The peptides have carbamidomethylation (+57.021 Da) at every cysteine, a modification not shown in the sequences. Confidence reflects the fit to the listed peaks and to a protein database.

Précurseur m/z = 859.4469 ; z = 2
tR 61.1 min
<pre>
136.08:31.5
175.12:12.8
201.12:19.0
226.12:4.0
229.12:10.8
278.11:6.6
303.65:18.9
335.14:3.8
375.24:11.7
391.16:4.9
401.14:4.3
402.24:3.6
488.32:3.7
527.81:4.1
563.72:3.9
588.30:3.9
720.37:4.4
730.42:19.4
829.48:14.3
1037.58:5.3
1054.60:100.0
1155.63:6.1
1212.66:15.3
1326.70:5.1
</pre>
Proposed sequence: EVYNGTPQVNQISLR (almost certain)
Monoisotopic mass: 1716.8795 Da
Matched intensity: 85%
Bonds covered: 10 of 14
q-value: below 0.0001
Source protein: 3'-5' exoribonuclease YhaM family protein (IGS65_006085, A0AAX1K0H1)
Position in protein: 72-86
Protein's organism: Streptococcus mutans
Order not shown by the fragments: E1-V2, P7-Q8, N10-Q11, S13-L14
Interpreted peaks:
136.08  imm. Y
175.12  y1
201.12  a2
226.12  PQ internal
229.12  b2
278.11  YN internal
375.24  y3
488.32  y4
527.81  y9++
730.42  y6
829.48  y7
1037.58  y9-NH3
1054.60  y9
1155.63  y10
1212.66  y11
1326.70  y12

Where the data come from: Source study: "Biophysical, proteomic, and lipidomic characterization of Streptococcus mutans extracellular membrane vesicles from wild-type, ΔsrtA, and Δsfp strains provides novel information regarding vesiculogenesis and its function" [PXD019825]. Species of origin: Streptococcus mutans serotype C. Sample conditions: material: cytoplasmic membrane; medium: Terleckyj defined medium; genotype: srtA deletion. The proteins were cleaved with trypsin. Measured on Q Exactive HF.